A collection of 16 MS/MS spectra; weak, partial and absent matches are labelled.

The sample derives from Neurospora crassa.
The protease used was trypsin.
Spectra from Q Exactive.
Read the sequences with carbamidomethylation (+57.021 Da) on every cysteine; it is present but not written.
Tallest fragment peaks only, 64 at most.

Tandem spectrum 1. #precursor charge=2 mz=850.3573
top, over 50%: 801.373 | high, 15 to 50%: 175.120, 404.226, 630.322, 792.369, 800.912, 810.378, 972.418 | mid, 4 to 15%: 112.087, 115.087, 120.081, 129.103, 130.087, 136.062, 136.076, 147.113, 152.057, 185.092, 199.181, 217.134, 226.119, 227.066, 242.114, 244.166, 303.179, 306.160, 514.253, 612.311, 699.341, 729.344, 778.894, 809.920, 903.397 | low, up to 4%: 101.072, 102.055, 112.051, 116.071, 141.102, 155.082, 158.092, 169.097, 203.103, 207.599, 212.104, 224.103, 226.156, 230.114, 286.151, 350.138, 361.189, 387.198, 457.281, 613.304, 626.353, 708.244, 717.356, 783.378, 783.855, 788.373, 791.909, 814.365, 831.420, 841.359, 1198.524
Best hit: SGPFGEGRDS(ph)PETQR
Probability: 0.99
Modifications: phosphorylation on S10 | Precursor mass error: +0.1 ppm | Explained intensity: 58% | Protein: Uncharacterized protein (NCU00420, U9WH02) | Taxon: Neurospora crassa | Stretches of unproven order: S1-P3, F4-R8, P11-E12
Labelled peaks: 101.072 immonium Q | 102.055 immonium E | 112.087 immonium R-NH3 | 120.081 immonium F | 155.082 GP internal | 158.092 y1-NH3 | 175.120 y1 | 212.104 TQ-H2O internal | 224.103 b3-H2O | 230.114 TQ internal | 242.114 b3 | 286.151 y2-NH3 | 303.179 y2 | 387.198 y3-NH3 | 404.226 y3 | 514.253 y9-H3PO4++ | 612.311 y5-H2O | 630.322 y5 | 699.341 y6-H3PO4 | 729.344 y13-H3PO4++ | 788.373 b8 | 801.373 p-H3PO4++ | 814.365 y7-H3PO4 | 841.359 p-H2O++ | 903.397 b9 | 972.418 b10-H3PO4 | 1198.524 b12-H3PO4

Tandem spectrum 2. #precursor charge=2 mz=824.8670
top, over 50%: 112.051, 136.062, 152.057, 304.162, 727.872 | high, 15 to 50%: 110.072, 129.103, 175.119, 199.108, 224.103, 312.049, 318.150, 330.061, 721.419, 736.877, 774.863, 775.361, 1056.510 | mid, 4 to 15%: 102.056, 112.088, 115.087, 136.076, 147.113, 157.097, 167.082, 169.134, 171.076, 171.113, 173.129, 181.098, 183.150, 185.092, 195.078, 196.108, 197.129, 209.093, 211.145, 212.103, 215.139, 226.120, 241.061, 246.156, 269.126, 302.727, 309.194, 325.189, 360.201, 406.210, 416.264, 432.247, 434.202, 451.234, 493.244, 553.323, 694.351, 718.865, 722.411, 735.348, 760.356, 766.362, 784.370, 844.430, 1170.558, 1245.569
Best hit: TS(ph)PINPDNQELGQR
Probability: 0.80
Could also be: T(ph)SPINPDNQELGQR - 0.10
Protein: DNA-directed RNA polymerase subunit beta (NCU05120, Q7RYF4) | Taxon: Neurospora crassa
Labelled peaks under the best match: 102.056 immonium E | 112.088 immonium R-NH3 | 171.076 b2-H3PO4 | 175.119 y1 | 241.061 a2 | 360.201 y3 | 844.430 y7 | 1056.510 y9 | 1170.558 y10

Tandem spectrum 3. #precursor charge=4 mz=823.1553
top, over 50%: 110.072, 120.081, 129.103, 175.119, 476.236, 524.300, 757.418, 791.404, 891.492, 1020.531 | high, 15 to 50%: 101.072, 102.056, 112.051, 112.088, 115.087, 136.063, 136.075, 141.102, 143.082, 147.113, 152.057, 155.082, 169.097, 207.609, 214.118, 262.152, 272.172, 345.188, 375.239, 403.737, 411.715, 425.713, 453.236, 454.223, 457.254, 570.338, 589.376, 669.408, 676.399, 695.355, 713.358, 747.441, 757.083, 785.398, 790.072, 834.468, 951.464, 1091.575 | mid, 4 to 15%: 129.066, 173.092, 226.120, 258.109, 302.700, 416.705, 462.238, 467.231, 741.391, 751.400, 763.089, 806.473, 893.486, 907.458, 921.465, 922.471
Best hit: TSRPSPSHTPFKS(ph)PSPGIEQAEGSASTLLSR
Probability: 0.60
Could also be: TSRPSPSHTPFKSPS(ph)PGIEQAEGSASTLLSR - 0.35
Protein: RNA binding protein Jsn1 (NCU06199, Q7SBC4) | Taxon: Neurospora crassa
Labelled peaks under the best match: 101.072 immonium Q | 102.056 immonium E | 110.072 immonium H | 112.088 immonium R-NH3 | 120.081 immonium F | 155.082 PG internal | 175.119 y1 | 258.109 EQ internal | 262.152 y2 | 345.188 b3 | 375.239 y3 | 416.705 b8-H2O++ | 425.713 b8++ | 467.231 b9-H2O++ | 476.236 b9++ | 676.399 y6 | 695.355 b7-H2O | 713.358 b7 | 747.441 y7 | 834.468 y8 | 891.492 y9 | 922.471 b18-H3PO4++ | 951.464 b9 | 1020.531 y10 | 1091.575 y11

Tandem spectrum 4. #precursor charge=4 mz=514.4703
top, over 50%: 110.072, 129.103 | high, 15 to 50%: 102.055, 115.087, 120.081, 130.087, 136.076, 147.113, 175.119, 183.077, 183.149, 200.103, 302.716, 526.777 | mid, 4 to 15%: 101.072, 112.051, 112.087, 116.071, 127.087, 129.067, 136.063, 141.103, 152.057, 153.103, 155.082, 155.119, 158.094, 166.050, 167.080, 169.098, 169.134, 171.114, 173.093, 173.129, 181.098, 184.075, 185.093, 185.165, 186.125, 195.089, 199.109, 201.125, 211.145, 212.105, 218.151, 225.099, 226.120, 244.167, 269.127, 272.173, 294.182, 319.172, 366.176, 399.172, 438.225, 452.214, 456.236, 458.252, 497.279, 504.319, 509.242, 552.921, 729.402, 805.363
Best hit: AQTPNSFGHGGPGSS(ph)HHGSR
Probability: 0.40
Could also be: AQTPNSFGHGGPGS(ph)SHHGSR - 0.35; AQT(ph)PNSFGHGGPGSSHHGSR - 0.10; AQTPNS(ph)FGHGGPGSSHHGSR - 0.05
Protein: VAD-4 (vad-4, Q7RWE7) | Taxon: Neurospora crassa
Labelled peaks under the best match: 101.072 immonium Q | 110.072 immonium H | 112.087 immonium R-NH3 | 120.081 immonium F | 158.094 y1-NH3 | 175.119 y1 | 183.077 b2-NH3 | 200.103 b2 | 212.105 GGP internal | 269.127 GGPG internal | 319.172 y3 | 438.225 y4-H2O | 452.214 y9-H3PO4++ | 456.236 y4 | 509.242 y11-H3PO4++

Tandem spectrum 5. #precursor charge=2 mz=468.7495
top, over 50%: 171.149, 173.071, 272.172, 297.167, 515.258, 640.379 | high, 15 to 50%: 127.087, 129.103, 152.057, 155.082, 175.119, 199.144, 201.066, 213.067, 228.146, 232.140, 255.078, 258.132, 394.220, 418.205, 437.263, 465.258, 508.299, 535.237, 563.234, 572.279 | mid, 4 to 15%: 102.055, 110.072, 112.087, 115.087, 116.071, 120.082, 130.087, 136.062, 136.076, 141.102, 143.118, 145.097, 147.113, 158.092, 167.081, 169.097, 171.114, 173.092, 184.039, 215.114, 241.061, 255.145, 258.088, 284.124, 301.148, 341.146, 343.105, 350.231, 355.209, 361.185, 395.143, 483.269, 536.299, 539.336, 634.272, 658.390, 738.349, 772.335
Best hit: VVTALT(ph)PR
Probability: 0.90
Could also be: VVT(ph)ALTPR - 0.05
Modifications: phosphorylation on T6 | Precursor mass error: +0.3 ppm | Explained intensity: 31% | Protein: Uncharacterized protein (NCU03960, Q7RZA8) | Taxon: Neurospora crassa | Stretches of unproven order: T3-T6
Labelled peaks under the best match: 112.087 immonium R-NH3 | 158.092 y1-NH3 | 171.149 a2 | 175.119 y1 | 199.144 b2 | 255.145 y2-NH3 | 272.172 y2 | 355.209 y3-H3PO4 | 539.336 y5-H3PO4 | 640.379 y6-H3PO4 | 738.349 y6

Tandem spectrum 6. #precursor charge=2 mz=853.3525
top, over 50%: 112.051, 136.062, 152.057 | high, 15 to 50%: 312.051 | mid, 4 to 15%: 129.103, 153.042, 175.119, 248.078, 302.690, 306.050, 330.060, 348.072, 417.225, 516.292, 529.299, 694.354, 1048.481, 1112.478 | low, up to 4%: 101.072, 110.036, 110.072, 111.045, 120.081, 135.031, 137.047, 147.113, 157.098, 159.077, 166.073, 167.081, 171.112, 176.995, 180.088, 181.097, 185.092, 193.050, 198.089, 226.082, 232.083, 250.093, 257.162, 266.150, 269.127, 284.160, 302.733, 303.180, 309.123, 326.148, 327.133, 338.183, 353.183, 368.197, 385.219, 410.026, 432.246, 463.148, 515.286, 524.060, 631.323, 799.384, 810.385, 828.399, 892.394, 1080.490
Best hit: VAS(ph)QQGYNM(ox)DVNQR
Probability: 0.90
Modifications: phosphorylation on S3 and oxidation on M9 | Precursor mass error: -1.3 ppm | Explained intensity: 9% | Protein: Rho guanyl nucleotide exchange factor (rgf3, V5IQ08) | Taxon: Neurospora crassa | Stretches of unproven order: V1-A2, S3-Q5, G6-Y7, N8-M9
Labelled peaks: 101.072 immonium Q | 171.112 b2 | 175.119 y1 | 303.180 y2 | 368.197 b4-H3PO4 | 417.225 y3 | 516.292 y4 | 631.323 y5 | 828.399 y7-CH4SO | 892.394 y7 | 1048.481 y9-CH4SO | 1112.478 y9

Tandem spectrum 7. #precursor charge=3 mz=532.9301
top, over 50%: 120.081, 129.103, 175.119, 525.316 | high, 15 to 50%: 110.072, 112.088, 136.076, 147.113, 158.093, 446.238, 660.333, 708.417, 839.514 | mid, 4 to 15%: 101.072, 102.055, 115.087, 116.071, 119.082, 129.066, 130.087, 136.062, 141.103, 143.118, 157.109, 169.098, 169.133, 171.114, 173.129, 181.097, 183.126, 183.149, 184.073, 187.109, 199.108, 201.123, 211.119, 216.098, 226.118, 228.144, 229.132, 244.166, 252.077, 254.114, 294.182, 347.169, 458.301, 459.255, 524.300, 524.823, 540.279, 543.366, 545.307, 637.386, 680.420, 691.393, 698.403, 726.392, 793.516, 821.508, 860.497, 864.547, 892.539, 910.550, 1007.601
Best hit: NSSRLS(ph)VIDVVGDR
Probability: 0.65
Could also be: NS(ph)SRLSVIDVVGDR - 0.15; NSS(ph)RLSVIDVVGDR - 0.10
Protein: alpha-1,3-glucan synthase (NCU02478, Q7SG86) | Taxon: Neurospora crassa
Labelled peaks under the best match: 112.088 immonium R-NH3 | 157.109 y1-H2O | 158.093 y1-NH3 | 175.119 y1 | 184.073 b2-H2O | 347.169 y3 | 446.238 y4 | 545.307 y5 | 660.333 y6 | 726.392 b7-H3PO4

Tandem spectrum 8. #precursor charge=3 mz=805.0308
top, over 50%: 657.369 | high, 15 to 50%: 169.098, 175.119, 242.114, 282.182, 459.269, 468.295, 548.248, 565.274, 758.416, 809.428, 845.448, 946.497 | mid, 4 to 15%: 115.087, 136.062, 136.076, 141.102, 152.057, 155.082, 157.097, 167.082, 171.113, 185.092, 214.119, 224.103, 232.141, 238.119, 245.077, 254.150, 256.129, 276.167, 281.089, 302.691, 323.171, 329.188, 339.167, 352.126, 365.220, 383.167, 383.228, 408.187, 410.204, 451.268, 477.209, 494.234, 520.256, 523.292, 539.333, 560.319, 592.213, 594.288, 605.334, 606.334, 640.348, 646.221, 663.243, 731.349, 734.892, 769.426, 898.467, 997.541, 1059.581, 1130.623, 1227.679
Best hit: S(ph)LAS(ph)NGAPSPGSPALTSTPTGGLGR
Probability: 0.65
Could also be: S(ph)LASNGAPS(ph)PGSPALTSTPTGGLGR - 0.30
Protein: Rho GTPase activator (NCU00196, U9W393) | Taxon: Neurospora crassa
Labelled peaks under the best match: 141.102 AP-CO internal | 155.082 PG internal | 157.097 PS-CO internal | 167.082 PS-H2O internal | 169.098 AP internal | 171.113 GL internal | 175.119 y1 | 185.092 PS internal | 224.103 SPG-H2O internal | 232.141 y2 | 238.119 APS-H2O internal | 242.114 SPG internal | 254.150 b3-H3PO4 | 256.129 APS internal | 281.089 b2 | 282.182 PAL internal | 329.188 y7++ | 339.167 PSPG internal | 352.126 b3 | 383.228 PALT internal | 410.204 PGSPA internal | 459.269 y5 | 523.292 PGSPAL internal | 560.319 y6 | 592.213 b6-H3PO4 | 605.334 y13-H2O++ | 640.348 y7-NH3 | 657.369 y7 | 734.892 y16++ | 758.416 y8 | 845.448 y9 | 946.497 y10 | 1059.581 y11 | 1130.623 y12 | 1227.679 y13

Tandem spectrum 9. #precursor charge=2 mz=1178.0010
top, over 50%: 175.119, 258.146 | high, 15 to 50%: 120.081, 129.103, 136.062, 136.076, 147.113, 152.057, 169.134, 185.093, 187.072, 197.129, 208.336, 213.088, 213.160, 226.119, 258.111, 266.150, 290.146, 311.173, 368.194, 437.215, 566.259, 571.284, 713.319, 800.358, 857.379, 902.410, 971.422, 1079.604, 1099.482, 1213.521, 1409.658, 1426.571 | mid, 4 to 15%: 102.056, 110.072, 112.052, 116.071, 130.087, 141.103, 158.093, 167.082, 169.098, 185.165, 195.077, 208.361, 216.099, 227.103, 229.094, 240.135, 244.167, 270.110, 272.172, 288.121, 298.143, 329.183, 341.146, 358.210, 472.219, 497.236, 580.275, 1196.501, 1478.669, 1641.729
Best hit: SGLAGETYS(ph)PVNQNGSFEFDR
Probability: 0.99
Modifications: phosphorylation on S9 | Precursor mass error: +0.9 ppm | Explained intensity: 57% | Protein: PH domain-containing protein (NCU07876, Q7SB17) | Taxon: Neurospora crassa | Stretches of unproven order: S1-L3, G5-S9, P10-V11
Labelled peaks: 102.056 immonium E | 120.081 immonium F | 136.076 immonium Y | 158.093 y1-NH3 | 169.134 PV-CO internal | 175.119 y1 | 187.072 GE internal | 197.129 PV internal | 240.135 b3-H2O | 258.111 AGE internal | 258.146 b3 | 270.110 GET-H2O internal | 288.121 GET internal | 290.146 y2 | 311.173 b4-H2O | 329.183 b4 | 368.194 b5-H2O | 437.215 y3 | 497.236 b6-H2O | 566.259 y4 | 713.319 y5 | 800.358 y6 | 857.379 y7 | 971.422 y8 | 1099.482 y9 | 1196.501 y10-NH3 | 1213.521 y10 | 1409.658 y12 | 1478.669 y13-H3PO4 | 1641.729 y14-H3PO4

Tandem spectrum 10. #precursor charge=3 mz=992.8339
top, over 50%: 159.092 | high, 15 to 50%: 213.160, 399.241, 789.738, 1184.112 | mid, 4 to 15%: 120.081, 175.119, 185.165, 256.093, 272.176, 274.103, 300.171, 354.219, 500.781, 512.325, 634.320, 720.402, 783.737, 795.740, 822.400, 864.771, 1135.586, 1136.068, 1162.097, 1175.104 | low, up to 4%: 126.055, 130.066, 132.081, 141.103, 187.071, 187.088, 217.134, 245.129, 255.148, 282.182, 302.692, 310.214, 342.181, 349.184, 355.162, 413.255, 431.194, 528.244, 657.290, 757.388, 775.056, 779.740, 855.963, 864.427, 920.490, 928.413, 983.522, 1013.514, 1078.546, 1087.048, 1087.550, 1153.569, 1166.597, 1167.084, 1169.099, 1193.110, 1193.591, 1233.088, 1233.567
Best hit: VLWLPPFGEETTS(ph)PVAATPIRPSTSSR
Probability: 0.70
Could also be: VLWLPPFGEET(ph)TSPVAATPIRPSTSSR - 0.15; VLWLPPFGEETT(ph)SPVAATPIRPSTSSR - 0.15
Protein: MSP domain-containing protein (NCU08956, Q1K6L0) | Taxon: Neurospora crassa
Labelled peaks under the best match: 120.081 immonium F | 159.092 immonium W | 175.119 y1 | 185.165 a2 | 187.071 GE internal | 213.160 b2 | 217.134 PF-CO internal | 245.129 PF internal | 272.176 LW-CO internal | 300.171 LW internal | 342.181 PPF internal | 349.184 y3 | 399.241 b3 | 413.255 LWL internal | 431.194 PFGE internal | 500.781 y9++ | 512.325 b4 | 528.244 PPFGE internal | 634.320 y6 | 657.290 PPFGEE internal | 720.402 y14++ | 855.963 y17-H3PO4++ | 920.490 y18-H3PO4++ | 983.522 y9-NH3 | 1013.514 y20-H3PO4++ | 1087.048 y21-H3PO4++ | 1087.550 y21-H3PO4++ iso1 | 1135.586 y22-H3PO4++ | 1184.112 y23-H3PO4++ | 1233.088 y23++

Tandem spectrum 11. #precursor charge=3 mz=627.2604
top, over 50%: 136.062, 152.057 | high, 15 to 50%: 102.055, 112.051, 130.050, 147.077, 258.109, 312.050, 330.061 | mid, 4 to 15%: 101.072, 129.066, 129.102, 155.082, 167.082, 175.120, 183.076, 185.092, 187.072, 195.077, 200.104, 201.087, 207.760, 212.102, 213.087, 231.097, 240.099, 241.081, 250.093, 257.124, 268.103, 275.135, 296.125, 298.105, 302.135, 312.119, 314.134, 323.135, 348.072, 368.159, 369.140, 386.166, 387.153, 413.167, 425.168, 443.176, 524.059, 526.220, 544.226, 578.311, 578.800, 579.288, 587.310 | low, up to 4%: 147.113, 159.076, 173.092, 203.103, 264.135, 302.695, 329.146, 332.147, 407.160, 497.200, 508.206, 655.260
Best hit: ETTETEAEAEGEAQEQQ
Probability: 0.90
Modifications: none | Precursor mass error: -0.5 ppm | Explained intensity: 31% | Protein: SsDNA binding protein (NCU00137, U9W337) | Taxon: Neurospora crassa | Stretches of unproven order: E1-T2, E4-E15
Labelled peaks: 101.072 immonium Q | 102.055 a1 | 129.066 y1-H2O | 130.050 y1-NH3 | 147.077 y1 | 203.103 a2 | 213.087 b2-H2O | 231.097 b2 | 257.124 y2-H2O | 258.109 y2-NH3 | 275.135 y2 | 302.135 TEA internal | 314.134 b3-H2O | 329.146 EAQ internal | 332.147 b3 | 386.166 y3-H2O | 387.153 y3-NH3 | 443.176 b4-H2O | 544.226 b5-H2O

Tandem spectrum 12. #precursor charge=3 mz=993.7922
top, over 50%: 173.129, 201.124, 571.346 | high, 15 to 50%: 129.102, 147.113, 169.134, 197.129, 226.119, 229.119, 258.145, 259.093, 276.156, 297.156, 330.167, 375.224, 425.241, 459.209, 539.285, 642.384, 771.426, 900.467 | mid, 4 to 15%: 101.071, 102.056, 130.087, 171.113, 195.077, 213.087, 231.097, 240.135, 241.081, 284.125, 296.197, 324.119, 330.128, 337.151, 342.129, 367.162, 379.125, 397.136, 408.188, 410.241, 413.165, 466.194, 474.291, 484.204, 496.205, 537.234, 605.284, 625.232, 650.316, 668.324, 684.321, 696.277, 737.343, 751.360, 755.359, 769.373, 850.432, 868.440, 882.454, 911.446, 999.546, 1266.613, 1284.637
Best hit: TVEEPQALEETAAVET(ph)SDVEEAPVVEK
Probability: 0.50
Could also be: TVEEPQALEETAAVETS(ph)DVEEAPVVEK - 0.40; TVEEPQALEET(ph)AAVETSDVEEAPVVEK - 0.05
Protein: Uncharacterized protein (NCU01283, V5IMD1) | Taxon: Neurospora crassa
Labelled peaks under the best match: 101.071 immonium Q | 102.056 immonium E | 129.102 y1-H2O | 130.087 y1-NH3 | 147.113 y1 | 169.134 PV-CO internal | 171.113 AV internal | 173.129 a2 | 197.129 PV internal | 201.124 b2 | 213.087 ET-H2O internal | 226.119 PQ internal | 229.119 VE internal | 231.097 ET internal | 241.081 EE-H2O internal | 258.145 y2-H2O | 259.093 EE internal | 276.156 y2 | 296.197 PVV internal | 297.156 PQA internal | 330.128 EEA internal | 330.167 b3 | 375.224 y3 | 410.241 PQAL internal | 425.241 PVVE internal | 459.209 b4 | 474.291 y4 | 484.204 EEPQ internal | 539.285 PQALE internal | 571.346 y5 | 642.384 y6 | 668.324 PQALEE internal | 684.321 b6 | 737.343 b7-H2O | 755.359 b7 | 771.426 y7 | 850.432 b8-H2O | 868.440 b8 | 882.454 y8-H2O | 900.467 y8 | 999.546 y9 | 1284.637 y12-H3PO4

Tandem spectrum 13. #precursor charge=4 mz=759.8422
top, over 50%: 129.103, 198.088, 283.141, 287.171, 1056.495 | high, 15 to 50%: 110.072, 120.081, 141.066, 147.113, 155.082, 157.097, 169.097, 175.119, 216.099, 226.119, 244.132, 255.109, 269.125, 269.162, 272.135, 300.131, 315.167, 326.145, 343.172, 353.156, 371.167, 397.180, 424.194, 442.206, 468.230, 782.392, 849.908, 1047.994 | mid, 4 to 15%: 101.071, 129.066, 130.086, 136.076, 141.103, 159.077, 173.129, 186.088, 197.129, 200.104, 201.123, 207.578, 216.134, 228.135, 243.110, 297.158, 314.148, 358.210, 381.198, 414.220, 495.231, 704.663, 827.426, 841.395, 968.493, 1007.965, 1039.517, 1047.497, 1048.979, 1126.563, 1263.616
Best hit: ASGVAGGGGAAAPGQMPNHSHSASVGGSISHS(ph)R
Probability: 0.65
Could also be: ASGVAGGGGAAAPGQMPNHSHSASVGGSIS(ph)HSR - 0.20; another sequence or form - 0.15
Protein: Alpha-actinin (NCU06429, Q7RYY6) | Taxon: Neurospora crassa
Labelled peaks under the best match: 101.071 immonium Q | 110.072 immonium H | 141.066 b2-H2O | 159.077 b2 | 175.119 y1 | 186.088 AGG internal | 198.088 b3-H2O | 200.104 GAA internal | 216.099 b3 | 226.119 APG internal | 228.135 GVA internal | 243.110 AGGG internal | 283.141 PGQ internal | 287.171 a4 | 297.158 b4-H2O | 315.167 b4 | 381.198 y3-H3PO4 | 468.230 y4-H3PO4 | 782.392 y8-H3PO4 | 849.908 y17-H3PO4++ | 968.493 y10-H3PO4 | 1007.965 y20-H3PO4++ | 1039.517 y11-H3PO4 | 1056.495 y21-H3PO4++ | 1126.563 y12-H3PO4 | 1263.616 y13-H3PO4

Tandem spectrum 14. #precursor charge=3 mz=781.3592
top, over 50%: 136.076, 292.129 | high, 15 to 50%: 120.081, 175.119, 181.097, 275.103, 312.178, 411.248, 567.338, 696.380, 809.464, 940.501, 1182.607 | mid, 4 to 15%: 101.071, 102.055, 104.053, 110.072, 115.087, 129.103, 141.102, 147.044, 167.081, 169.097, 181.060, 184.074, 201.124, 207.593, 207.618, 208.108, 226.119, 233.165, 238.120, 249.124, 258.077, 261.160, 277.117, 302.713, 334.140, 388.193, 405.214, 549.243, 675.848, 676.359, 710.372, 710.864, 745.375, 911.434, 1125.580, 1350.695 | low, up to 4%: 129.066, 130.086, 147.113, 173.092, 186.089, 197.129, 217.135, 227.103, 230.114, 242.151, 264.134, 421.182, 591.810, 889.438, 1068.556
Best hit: YQIFEGSS(ph)PAGGQMLEGVVHR
Probability: 0.95
Modifications: phosphorylation on S8 | Precursor mass error: -0.2 ppm | Explained intensity: 74% | Protein: INO80 chromatin remodeling complex (NCU01362, Q1K6N4) | Taxon: Neurospora crassa | Stretches of unproven order: Y1-Q2, F4-S8, P9-A10, G17-V18
Labelled peaks: 101.071 immonium Q | 102.055 immonium E | 104.053 immonium M | 110.072 immonium H | 120.081 immonium F | 129.066 AG internal | 136.076 immonium Y | 141.102 PA-CO internal | 169.097 PA internal | 175.119 y1 | 186.089 GQ internal | 226.119 PAG internal | 233.165 IF-CO internal | 242.151 QI internal | 249.124 FE-CO internal | 261.160 IF internal | 264.134 a2 | 275.103 b2-NH3 | 277.117 FE internal | 292.129 b2 | 312.178 y2 | 334.140 FEG internal | 405.214 b3 | 411.248 y3 | 567.338 y5 | 591.810 y11++ | 675.848 y13++ | 696.380 y6 | 809.464 y7 | 940.501 y8 | 1068.556 y9 | 1125.580 y10 | 1182.607 y11 | 1350.695 y13

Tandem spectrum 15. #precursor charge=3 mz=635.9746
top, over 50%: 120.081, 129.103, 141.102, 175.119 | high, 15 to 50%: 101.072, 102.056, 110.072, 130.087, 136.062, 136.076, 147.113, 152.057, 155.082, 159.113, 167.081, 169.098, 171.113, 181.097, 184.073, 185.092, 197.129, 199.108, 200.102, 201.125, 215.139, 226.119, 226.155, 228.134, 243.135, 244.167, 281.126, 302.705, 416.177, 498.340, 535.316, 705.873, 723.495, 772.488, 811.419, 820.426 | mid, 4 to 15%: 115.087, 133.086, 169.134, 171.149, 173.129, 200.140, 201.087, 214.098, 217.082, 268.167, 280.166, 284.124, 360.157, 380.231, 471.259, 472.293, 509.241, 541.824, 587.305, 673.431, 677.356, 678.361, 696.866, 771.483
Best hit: S(ph)VGATPEDKPSREPSIR
Probability: 0.85
Could also be: SVGAT(ph)PEDKPSREPSIR - 0.05
Modifications: phosphorylation on S1 | Precursor mass error: +1.4 ppm | Explained intensity: 22% | Protein: DDHD domain-containing protein (NCU06812, V5IR07) | Taxon: Neurospora crassa | Stretches of unproven order: S1-V2, G3-T5, P6-D8, P10-E13, P14-I16
Labelled peaks under the best match: 102.056 immonium E | 169.098 b2-H3PO4 | 175.119 y1 | 226.119 b3-H3PO4 | 228.134 y4-NH3++ | 471.259 y8++ | 472.293 y4 | 535.316 y9++ | 696.866 y12-H2O++ | 705.873 y12++ | 811.419 y15-H2O++ | 820.426 y15++

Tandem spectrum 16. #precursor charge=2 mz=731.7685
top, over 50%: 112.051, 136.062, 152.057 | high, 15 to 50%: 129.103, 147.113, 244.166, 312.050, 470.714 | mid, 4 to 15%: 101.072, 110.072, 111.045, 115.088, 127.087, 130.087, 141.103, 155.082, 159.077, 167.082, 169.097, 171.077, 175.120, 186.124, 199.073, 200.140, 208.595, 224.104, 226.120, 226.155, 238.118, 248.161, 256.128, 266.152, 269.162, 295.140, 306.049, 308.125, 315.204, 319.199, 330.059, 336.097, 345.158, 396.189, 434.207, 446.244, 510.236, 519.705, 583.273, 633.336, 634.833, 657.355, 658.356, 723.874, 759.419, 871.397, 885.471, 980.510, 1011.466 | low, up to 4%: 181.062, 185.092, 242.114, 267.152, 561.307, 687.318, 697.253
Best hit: TGPAS(ph)PSGS(ph)DMAPK
Probability: 0.60
Could also be: TGPAS(ph)PS(ph)GSDMAPK - 0.35
Protein: Nudix hydrolase domain-containing protein (NCU07889, Q7SB05) | Taxon: Neurospora crassa
Labelled peaks under the best match: 129.103 y1-H2O | 130.087 y1-NH3 | 147.113 y1 | 159.077 b2 | 226.155 y2-H2O | 238.118 b3-H2O | 244.166 y2 | 256.128 b3 | 315.204 y3 | 396.189 b5-H3PO4 | 446.244 y4 | 519.705 y10-H3PO4++ | 687.318 y7-H3PO4 | 871.397 y9-H3PO4